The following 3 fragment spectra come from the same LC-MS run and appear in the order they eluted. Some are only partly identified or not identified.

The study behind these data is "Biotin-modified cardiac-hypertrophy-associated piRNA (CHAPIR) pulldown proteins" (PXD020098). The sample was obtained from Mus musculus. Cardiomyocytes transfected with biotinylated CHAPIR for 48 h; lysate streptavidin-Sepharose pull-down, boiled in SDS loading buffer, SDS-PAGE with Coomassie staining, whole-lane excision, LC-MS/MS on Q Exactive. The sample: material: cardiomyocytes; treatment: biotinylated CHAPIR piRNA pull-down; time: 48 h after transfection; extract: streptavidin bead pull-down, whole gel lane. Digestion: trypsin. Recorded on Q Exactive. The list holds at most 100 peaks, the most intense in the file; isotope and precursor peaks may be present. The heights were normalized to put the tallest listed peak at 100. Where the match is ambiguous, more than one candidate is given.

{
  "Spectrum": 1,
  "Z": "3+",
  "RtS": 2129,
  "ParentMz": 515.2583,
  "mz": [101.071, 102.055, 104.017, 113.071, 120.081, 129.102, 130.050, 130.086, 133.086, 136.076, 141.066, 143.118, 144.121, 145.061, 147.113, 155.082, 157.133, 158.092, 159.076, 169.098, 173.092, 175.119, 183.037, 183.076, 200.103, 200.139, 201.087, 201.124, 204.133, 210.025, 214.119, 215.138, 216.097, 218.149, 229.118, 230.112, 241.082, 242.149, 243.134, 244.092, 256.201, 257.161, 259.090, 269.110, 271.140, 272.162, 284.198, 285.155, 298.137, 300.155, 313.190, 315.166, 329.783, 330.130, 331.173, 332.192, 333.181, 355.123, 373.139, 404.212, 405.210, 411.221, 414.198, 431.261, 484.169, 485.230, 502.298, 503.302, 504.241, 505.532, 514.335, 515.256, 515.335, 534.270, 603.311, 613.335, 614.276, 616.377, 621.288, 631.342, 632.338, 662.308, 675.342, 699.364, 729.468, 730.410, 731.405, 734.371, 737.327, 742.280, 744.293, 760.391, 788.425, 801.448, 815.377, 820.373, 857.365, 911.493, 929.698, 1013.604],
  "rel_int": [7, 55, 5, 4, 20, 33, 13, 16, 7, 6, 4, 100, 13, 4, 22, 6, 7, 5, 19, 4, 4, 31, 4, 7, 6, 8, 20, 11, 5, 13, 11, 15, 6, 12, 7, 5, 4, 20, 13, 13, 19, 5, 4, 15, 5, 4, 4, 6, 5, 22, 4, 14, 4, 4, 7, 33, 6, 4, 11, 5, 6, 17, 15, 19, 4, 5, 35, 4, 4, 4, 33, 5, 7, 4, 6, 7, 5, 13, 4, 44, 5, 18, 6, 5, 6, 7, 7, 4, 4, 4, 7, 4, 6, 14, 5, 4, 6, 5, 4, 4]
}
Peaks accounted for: 147.113 is y1, 218.149 is y2, 332.192 is y3, 431.261 is y4, 502.298 is y5, 631.342 is y6, 730.410 is y7, 801.448 is y8, 242.149 is b2, 414.198 is b3, 485.230 is b4, 614.276 is b5, 129.102 is y1-H2O, 130.086 is y1-NH3, 200.139 is y2-H2O, 201.124 is y2-NH3, 315.166 is y3-NH3, 613.335 is y6-H2O, 515.256 is p+++, 285.155 is int AVN, 300.155 is int EAV, 330.130 is int AEE, 101.071 is imm(Q), 102.055 is imm(E), 503.302 is y5 isotope
Hits: {"LQD[+57.0215]AEEAVEAVNAK": "likely", "[+57.0215]-LQDAEEAVEAVNAK": "unlikely"}
The site of the modification is ambiguous.

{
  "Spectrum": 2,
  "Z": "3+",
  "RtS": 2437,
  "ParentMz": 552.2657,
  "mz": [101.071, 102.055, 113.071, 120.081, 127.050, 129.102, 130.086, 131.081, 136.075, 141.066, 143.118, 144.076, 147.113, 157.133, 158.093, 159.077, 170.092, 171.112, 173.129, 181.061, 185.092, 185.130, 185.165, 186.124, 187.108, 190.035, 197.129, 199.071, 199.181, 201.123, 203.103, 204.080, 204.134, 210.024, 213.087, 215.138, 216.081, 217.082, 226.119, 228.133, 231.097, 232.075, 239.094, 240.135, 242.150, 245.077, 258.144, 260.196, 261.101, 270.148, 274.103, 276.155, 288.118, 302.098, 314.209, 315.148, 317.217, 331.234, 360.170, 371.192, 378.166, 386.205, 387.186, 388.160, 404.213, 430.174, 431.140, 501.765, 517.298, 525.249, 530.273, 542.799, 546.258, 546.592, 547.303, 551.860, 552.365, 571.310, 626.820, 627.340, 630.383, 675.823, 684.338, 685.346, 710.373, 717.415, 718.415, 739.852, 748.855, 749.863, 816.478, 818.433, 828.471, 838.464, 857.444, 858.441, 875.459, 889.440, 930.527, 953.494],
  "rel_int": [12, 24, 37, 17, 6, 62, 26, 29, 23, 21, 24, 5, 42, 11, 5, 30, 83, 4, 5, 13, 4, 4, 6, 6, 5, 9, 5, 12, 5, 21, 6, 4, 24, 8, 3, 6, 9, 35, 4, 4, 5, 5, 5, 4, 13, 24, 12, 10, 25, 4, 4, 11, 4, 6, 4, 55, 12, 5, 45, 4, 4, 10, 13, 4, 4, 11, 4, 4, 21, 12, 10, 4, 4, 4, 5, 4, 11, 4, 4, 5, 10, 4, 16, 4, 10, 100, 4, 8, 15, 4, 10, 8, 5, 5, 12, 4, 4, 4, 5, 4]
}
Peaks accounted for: 147.113 is y1, 260.196 is y2, 331.234 is y3, 547.303 is y5, 710.373 is y6, 838.464 is y7, 953.494 is y8, 626.820 is y10++, 684.338 is y11++, 748.855 is y12++, 159.077 is b2, 288.118 is b3, 129.102 is y1-H2O, 130.086 is y1-NH3, 314.209 is y3-NH3, 675.823 is y11-NH3++, 739.852 is y12-H2O++, 141.066 is b2-H2O, 131.081 is a2, 546.258 is p-H2O+++, 431.140 is int EDE[+57.0215], 102.055 is imm(E), 136.075 is imm(Y), 546.592 is p-H2O+++ isotope
Hits: {"GTEDE[+57.0215]LDKYSEALK": "possible", "GTED[+57.0215]ELDKYSEALK": "unlikely", "GTEDELD[+57.0215]KYSEALK": "unlikely"}
The site of the modification is ambiguous.

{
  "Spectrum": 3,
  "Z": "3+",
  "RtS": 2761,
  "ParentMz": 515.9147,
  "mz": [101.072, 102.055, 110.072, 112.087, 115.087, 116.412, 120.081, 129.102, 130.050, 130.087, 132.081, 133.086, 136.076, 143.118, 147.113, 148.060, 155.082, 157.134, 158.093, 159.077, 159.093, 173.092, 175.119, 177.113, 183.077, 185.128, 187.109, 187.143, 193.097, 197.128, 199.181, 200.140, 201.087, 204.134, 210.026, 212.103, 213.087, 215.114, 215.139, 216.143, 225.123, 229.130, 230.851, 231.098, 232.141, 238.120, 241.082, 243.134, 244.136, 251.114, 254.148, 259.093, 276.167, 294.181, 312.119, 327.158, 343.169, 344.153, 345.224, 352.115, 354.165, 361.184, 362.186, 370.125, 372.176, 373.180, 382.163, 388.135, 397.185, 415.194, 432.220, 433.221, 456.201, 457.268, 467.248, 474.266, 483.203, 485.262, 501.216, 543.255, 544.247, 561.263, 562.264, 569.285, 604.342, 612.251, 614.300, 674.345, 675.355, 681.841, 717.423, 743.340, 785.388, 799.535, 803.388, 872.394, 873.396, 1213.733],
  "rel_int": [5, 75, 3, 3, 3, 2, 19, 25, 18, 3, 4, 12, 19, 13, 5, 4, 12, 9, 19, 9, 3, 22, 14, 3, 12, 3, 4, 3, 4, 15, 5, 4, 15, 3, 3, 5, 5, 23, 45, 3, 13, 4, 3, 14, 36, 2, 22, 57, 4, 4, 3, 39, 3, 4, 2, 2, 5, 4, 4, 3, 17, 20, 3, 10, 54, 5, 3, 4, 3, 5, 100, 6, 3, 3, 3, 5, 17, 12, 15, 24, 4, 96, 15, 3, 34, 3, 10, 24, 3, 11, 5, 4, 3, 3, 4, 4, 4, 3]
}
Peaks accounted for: 175.119 is y1, 361.184 is y2, 432.220 is y3, 561.263 is y4, 674.345 is y5, 803.388 is y6, 243.134 is b2, 372.176 is b3, 485.262 is b4, 614.300 is b5, 743.340 is b6, 872.394 is b7, 158.093 is y1-NH3, 343.169 is y2-H2O, 344.153 is y2-NH3, 415.194 is y3-NH3, 543.255 is y4-H2O, 785.388 is y6-H2O, 225.123 is b2-H2O, 354.165 is b3-H2O, 467.248 is b4-H2O, 215.139 is a2, 457.268 is a4, 173.092 is int EA-CO, 183.077 is int EA-H2O, 201.087 is int EA, 231.098 is int EE-CO, 241.082 is int EE-H2O, 259.093 is int EE, 370.125 is int EEE-H2O, 388.135 is int EEE, 501.216 is int EELE, 102.055 is imm(E), 112.087 is imm(R-NH3), 216.143 is a2 isotope, 244.136 is b2 isotope, 362.186 is y2 isotope, 373.180 is b3 isotope, 433.221 is y3 isotope, 562.264 is y4 isotope, 873.396 is b7 isotope
Hits: {"IEELEEEIEAE[+57.0215]R": "unlikely", "IEELEEELEAE[+57.0215]R": "unlikely"}
Mass alone cannot separate the I and L versions.